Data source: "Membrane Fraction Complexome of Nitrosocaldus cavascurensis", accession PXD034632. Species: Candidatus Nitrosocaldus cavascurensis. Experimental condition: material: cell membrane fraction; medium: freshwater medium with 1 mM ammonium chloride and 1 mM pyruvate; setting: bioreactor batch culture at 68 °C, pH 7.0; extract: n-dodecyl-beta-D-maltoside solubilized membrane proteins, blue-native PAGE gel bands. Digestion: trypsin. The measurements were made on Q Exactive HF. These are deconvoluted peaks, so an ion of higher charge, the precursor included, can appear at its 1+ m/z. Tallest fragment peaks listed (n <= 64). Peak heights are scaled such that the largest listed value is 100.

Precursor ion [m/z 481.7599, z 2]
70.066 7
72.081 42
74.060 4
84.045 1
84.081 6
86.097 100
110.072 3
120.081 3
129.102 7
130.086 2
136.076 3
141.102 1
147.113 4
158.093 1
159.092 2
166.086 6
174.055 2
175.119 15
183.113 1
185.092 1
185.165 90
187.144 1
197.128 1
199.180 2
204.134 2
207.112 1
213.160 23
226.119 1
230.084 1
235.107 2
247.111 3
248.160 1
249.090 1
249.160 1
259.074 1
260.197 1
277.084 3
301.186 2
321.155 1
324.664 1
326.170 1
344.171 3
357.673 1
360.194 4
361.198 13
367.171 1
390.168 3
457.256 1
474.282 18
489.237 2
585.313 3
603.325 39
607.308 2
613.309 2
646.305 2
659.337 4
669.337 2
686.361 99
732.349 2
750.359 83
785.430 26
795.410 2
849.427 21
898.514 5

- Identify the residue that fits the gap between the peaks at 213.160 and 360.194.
  The step is 147.034; methionine (M) with oxidation has residue mass 147.035 and matches it.

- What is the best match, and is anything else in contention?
  LVM[Oxidation]ELWR
Est. probability: 99%
Lower-ranked matches: none

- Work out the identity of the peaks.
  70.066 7 ?
72.081 42 immonium V
74.060 4 ?
84.045 1 immonium E-H2O
84.081 6 ?
86.097 100 immonium L/I
110.072 3 ?
120.081 3 ?
129.102 7 ?
130.086 2 ?
136.076 3 ?
141.102 1 ?
147.113 4 ?
158.093 1 y1-NH3
159.092 2 immonium W
166.086 6 ?
174.055 2 ?
175.119 15 y1
183.113 1 ?
185.092 1 ?
185.165 90 a2
187.144 1 ?
197.128 1 ?
199.180 2 ?
204.134 2 ?
207.112 1 ?
213.160 23 b2
226.119 1 ?
230.084 1 ?
235.107 2 ?
247.111 3 int. VM[Oxidation]
248.160 1 ?
249.090 1 int. M[Oxidation]E-CO
249.160 1 ?
259.074 1 int. M[Oxidation]E-H2O
260.197 1 ?
277.084 3 int. M[Oxidation]E
301.186 2 ?
321.155 1 ?
324.664 1 ?
326.170 1 ?
344.171 3 y2-NH3
357.673 1 ?
360.194 4 b3
361.198 13 y2
367.171 1 y5-NH3++
390.168 3 int. M[Oxidation]EL
457.256 1 y3-NH3
474.282 18 y3
489.237 2 b4
585.313 3 y4-H2O
603.325 39 y4
607.308 2 ?
613.309 2 ?
646.305 2 ?
659.337 4 ?
669.337 2 ?
686.361 99 y5-CH4SO
732.349 2 y5-H2O
750.359 83 y5
785.430 26 y6-CH4SO
795.410 2 ?
849.427 21 y6
898.514 5 ?

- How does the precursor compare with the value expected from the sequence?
  The calculated m/z comes out at 481.7600, for an error of -0.3 ppm.